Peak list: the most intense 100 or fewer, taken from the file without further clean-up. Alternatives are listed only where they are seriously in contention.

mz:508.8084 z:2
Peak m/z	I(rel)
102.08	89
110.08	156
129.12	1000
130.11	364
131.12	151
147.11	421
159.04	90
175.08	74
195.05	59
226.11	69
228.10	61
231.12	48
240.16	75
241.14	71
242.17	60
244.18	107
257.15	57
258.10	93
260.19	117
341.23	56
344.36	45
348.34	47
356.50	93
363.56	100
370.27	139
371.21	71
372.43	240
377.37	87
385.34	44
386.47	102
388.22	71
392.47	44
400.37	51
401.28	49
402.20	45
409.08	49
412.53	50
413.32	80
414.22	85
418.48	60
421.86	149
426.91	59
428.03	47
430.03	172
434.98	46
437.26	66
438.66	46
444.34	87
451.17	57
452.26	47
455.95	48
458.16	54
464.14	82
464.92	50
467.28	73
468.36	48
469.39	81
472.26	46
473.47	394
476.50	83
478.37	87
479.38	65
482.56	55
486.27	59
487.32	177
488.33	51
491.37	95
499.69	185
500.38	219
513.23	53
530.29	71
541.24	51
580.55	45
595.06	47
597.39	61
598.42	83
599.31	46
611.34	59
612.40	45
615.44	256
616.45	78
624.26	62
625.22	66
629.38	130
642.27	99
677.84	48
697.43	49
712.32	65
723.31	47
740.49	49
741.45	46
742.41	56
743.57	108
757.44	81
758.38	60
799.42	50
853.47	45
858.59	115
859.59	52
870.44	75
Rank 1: ASDKKVQIK
Conf.: 99%
Modifications: none; Calculated mass: 1015.6026 Da; Share of listed intensity explained: 45%; Cleavages seen: 8 of 8; Precursor neutral mass: 1015.602 Da; Residues whose order the peaks leave open: none
Explained peaks:
- 129.12: y1-H2O
- 147.11: y1
- 159.04: b2
- 244.18: y4++
- 260.19: y2
- 370.27: y3-H2O
- 372.43: y6++
- 388.22: y3
- 430.03: y7++
- 473.47: y8++
- 487.32: y4
- 488.33: y4 13C
- 499.69: p-H2O++
- 530.29: b5
- 598.42: y5-NH3
- 611.34: b6-H2O
- 615.44: y5
- 616.45: y5 13C
- 629.38: b6
- 740.49: b7-NH3
- 743.57: y6
- 757.44: b7
- 853.47: b8-NH3
- 858.59: y7
- 859.59: y7 13C
- 870.44: b8

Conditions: In terms of species, the sample is from Mus musculus. The protein sample was treated with trypsin for digestion. Fragment tolerance: 0.5 m/z.